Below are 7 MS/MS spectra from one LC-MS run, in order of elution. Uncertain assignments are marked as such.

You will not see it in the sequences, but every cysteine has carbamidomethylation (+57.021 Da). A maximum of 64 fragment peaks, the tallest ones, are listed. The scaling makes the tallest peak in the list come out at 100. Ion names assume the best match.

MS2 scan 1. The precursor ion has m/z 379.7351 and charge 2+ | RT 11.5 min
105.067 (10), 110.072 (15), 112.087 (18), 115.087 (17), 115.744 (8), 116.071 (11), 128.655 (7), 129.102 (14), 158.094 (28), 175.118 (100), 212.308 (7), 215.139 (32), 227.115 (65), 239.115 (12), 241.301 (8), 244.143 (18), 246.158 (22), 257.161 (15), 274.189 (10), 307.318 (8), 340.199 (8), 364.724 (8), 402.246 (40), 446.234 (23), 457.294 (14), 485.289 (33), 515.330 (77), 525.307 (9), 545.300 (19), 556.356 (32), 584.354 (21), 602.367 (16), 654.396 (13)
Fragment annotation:
- 175.118: y1 +R
- 274.189: y2 +V
- 515.330: y5 +GLA
- 602.367: y6 +S
- 244.143: b2 +RS
- 485.289: b5 +GLA
- 584.354: b6 +V
- 158.094: y1-NH3
- 257.161: y2-NH3
- 227.115: b2-NH3
- 556.356: a6
- 112.087: R-NH3 immonium
Best hit: RSGLAVR
Probability correct: 0.25

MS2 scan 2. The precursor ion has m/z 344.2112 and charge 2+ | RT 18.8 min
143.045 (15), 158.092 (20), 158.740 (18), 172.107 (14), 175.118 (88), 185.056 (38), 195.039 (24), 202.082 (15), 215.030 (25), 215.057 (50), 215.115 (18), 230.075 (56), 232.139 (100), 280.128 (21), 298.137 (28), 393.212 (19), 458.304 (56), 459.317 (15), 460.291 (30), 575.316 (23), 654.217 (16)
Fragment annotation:
- 175.118: y1 +R
- 232.139: y2 +G
- 458.304: y4 +LI
- 158.092: y1-NH3
- 215.115: y2-NH3
Best hit: ASALIGR
Probability correct: 0.45

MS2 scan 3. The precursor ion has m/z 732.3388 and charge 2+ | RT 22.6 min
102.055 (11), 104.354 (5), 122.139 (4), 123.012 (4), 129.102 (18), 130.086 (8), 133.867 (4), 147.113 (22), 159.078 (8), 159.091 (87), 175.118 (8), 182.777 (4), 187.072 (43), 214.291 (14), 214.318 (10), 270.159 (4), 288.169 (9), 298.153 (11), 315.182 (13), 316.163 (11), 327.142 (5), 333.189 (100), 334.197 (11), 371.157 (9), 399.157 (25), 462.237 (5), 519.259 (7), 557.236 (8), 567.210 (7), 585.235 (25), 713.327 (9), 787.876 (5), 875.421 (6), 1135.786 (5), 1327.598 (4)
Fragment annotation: none
Best hit: none found

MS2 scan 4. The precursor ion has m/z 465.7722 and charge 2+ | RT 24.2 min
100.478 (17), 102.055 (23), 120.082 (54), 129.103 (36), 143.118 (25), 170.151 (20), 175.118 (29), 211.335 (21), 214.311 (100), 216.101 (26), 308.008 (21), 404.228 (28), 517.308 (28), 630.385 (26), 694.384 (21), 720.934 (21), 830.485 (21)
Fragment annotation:
- 175.118: y1 +R
- 404.228: y4 +GTA
- 517.308: y5 +L
- 630.385: y6 +L
Best hit: GATALLGTAR
Probability correct: 0.90
Intensity explained: 21%
Bonds covered: 4 of 9

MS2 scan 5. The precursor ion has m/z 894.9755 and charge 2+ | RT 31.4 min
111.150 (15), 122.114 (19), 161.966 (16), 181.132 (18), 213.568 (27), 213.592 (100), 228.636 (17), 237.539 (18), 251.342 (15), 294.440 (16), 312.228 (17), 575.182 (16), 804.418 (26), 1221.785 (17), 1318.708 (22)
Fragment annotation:
- 804.418: y8
- 1318.708: y14
Best hit: QTLQGASVTVTGQGNSLK
Probability correct: 0.60

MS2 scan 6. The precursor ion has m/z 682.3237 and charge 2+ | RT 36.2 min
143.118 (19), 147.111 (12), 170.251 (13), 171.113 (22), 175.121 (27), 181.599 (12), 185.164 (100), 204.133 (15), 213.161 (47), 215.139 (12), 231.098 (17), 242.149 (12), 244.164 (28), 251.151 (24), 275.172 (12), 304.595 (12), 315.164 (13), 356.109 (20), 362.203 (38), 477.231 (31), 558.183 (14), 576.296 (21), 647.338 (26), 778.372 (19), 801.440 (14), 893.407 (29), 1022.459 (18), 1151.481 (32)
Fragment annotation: none
Best hit: none found

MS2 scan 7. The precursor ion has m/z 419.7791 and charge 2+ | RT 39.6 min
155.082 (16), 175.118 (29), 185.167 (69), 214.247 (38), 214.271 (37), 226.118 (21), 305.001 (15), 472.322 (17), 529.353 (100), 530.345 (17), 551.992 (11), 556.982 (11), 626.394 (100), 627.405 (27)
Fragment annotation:
- 175.118: y1 +R
- 472.322: y4 +AIL
- 529.353: y5 +G
- 626.394: y6 +P
- 185.167: a2
- 155.082: internal-PG
- 226.118: internal-PGA
Best hit: VLPGAILR
Probability correct: 0.90
Intensity explained: 69%
Bonds covered: 4 of 7
Source protein: Haloalkane dehalogenase 3 (dhaA, P9WMR9)
Position in protein: 174-181

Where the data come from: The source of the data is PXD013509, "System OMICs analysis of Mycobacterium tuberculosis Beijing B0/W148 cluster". Sample species: Mycobacterium tuberculosis. Experimental condition: material: cells; medium: Middlebrook 7H9 with OADC; extract: whole-cell lysate, in-gel trypsin digest. The peptides come from proteins digested with trypsin. Acquired on Q Exactive.